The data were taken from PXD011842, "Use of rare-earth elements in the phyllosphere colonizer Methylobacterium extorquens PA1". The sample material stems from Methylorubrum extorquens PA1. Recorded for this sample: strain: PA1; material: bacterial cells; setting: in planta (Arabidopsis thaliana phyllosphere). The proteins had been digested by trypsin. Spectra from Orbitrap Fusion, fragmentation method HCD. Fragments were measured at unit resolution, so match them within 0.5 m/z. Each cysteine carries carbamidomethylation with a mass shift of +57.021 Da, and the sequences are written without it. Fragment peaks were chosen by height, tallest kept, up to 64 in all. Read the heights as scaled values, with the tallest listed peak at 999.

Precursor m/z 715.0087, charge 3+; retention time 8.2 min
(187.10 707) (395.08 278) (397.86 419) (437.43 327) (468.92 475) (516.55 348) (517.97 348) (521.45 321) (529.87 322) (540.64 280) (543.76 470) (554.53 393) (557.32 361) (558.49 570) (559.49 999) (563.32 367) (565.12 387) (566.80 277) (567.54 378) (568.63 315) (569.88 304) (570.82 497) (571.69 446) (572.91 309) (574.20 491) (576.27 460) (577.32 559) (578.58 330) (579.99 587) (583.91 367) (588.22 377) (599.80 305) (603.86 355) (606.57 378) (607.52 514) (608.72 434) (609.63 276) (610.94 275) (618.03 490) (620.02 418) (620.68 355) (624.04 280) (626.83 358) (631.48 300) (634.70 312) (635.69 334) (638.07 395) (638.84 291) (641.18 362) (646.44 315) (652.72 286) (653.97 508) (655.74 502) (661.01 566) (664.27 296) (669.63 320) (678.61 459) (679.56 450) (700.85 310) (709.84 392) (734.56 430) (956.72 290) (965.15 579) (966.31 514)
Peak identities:
  620.02 y5+
  566.80 b11-H2O++
  965.15 b9+ or y19++
Proposed sequence: TIAAHREGEGQTGTGGQTDTR
Match confidence: 0.90
Modifications: none
Calculated mass: 2142.0050 Da
Observed mass: 2142.004 Da